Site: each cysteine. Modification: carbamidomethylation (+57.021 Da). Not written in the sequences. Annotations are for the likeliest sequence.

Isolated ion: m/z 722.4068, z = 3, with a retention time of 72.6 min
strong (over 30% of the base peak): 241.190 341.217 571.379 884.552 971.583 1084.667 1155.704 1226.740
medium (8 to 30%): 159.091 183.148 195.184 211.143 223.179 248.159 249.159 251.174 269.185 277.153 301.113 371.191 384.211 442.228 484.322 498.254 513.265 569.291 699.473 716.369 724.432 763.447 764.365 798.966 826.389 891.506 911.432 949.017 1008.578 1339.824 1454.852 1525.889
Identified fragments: int. PL-CO (183.148) | int. PL (211.143) | a(2) (241.190) | y(2) (248.159) | b(2)-H2O (251.174) | b(2) (269.185) | int. DNA (301.113) | int. AADL (371.191) | b(3) (384.211) | b(4) (498.254) | b(5) (569.291) | y(5) (571.379) | y(6) (699.473) | y(15)²⁺ (763.447) | y(16)²⁺ (798.966) | b(8) (826.389) | y(8) (884.552) | y(18)²⁺ (891.506) | y(19)²⁺ (949.017) | y(9) (971.583) | y(10) (1084.667) | y(11) (1155.704) | y(12) (1226.740) | y(13) (1339.824) | y(14) (1454.852) | y(15) (1525.889)
Leading candidate: [Acetyl]-LLDNAAADLAAISGQKPLITK, 80%

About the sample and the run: Protein cleavage by trypsin. Recorded with HCD fragmentation (instrument: Orbitrap Fusion Lumos).